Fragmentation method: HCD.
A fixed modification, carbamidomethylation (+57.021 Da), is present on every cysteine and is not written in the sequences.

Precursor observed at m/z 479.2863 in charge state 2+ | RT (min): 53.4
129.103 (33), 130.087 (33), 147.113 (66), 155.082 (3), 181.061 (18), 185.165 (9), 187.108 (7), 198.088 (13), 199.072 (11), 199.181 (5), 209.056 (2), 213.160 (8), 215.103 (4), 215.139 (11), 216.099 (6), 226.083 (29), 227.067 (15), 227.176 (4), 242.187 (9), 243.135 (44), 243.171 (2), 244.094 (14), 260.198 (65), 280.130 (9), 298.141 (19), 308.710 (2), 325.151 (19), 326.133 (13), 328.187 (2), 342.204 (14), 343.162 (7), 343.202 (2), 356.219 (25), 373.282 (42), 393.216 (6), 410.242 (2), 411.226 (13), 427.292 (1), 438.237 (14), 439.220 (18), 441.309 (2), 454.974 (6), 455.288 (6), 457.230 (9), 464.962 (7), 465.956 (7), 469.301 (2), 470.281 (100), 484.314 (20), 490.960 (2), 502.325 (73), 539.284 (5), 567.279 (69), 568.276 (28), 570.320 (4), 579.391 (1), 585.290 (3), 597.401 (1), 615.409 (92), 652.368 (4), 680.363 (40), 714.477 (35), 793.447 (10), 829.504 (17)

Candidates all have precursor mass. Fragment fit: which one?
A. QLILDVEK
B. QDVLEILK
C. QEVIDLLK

Option B: QDVLEILK.

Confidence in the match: high
Identified fragments: 129.103 (y1-H2O), 130.087 (y1-NH3), 147.113 (y1), 185.165 (int VL-CO), 187.108 (int DV-CO), 199.181 (int IL-CO), 213.160 (int VL), 215.103 (int DV), 215.139 (int LE-CO), 216.099 (a2), 226.083 (b2-H2O), 227.067 (b2-NH3), 227.176 (int IL), 242.187 (y2-H2O), 243.135 (int LE), 243.171 (y2-NH3), 244.094 (b2), 260.198 (y2), 325.151 (b3-H2O), 326.133 (b3-NH3), 328.187 (int DVL), 342.204 (int VLE), 343.162 (b3), 356.219 (int LEI), 373.282 (y3), 438.237 (b4-H2O), 439.220 (b4-NH3), 455.288 (int VLEI), 457.230 (int DVLE), 469.301 (int LEIL), 470.281 (p-H2O²⁺), 484.314 (y4-H2O), 502.325 (y4), 567.279 (b5-H2O), 585.290 (b5), 597.401 (y5-H2O), 615.409 (y5), 680.363 (b6-H2O), 714.477 (y6), 793.447 (b7-H2O), 829.504 (y7)